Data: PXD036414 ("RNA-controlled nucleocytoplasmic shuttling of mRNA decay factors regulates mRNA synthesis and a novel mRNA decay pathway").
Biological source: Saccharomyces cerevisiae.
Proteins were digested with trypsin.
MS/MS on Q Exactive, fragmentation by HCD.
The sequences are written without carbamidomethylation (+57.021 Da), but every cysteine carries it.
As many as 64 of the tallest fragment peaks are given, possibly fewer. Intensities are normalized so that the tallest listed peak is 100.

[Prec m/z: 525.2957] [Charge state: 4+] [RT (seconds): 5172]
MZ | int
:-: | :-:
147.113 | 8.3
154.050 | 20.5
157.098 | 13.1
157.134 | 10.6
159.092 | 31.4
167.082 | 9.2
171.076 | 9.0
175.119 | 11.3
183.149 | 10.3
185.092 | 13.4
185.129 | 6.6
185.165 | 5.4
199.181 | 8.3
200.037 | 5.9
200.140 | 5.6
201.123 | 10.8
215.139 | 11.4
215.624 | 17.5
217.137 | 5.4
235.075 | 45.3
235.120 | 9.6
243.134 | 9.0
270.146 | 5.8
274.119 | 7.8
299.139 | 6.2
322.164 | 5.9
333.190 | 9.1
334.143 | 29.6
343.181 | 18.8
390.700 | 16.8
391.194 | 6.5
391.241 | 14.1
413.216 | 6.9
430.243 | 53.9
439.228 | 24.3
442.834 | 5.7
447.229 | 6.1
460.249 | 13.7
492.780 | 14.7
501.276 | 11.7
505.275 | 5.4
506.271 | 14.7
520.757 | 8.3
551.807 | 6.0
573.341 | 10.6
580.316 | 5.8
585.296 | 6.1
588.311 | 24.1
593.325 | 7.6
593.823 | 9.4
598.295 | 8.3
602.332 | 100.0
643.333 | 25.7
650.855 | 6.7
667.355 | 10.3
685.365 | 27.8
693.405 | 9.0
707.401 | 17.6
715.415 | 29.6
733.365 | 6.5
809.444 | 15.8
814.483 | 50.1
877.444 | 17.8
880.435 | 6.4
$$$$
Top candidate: KVAIYGYLHGTPLPSAPGTR
Chance of being right: 0.90
Chemical formula: C97H152N26O26 | Theoretical neutral mass: 2097.1371 Da | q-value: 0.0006 | Organism: Saccharomyces cerevisiae | Residues the ladder does not order: K1-G10, G18-T19
Identified fragments:
602.332  b11^2
430.243  y4
685.365  y7
588.311  y6
343.181  y7^2
707.401  b13^2
215.624  y4^2
501.276  y5
175.119  y1
667.355  y7-H2O
593.823  b11-NH3^2
333.190  y3
593.325  b11-H2O^2
413.216  y4-NH3
650.855  b12^2
551.807  b10^2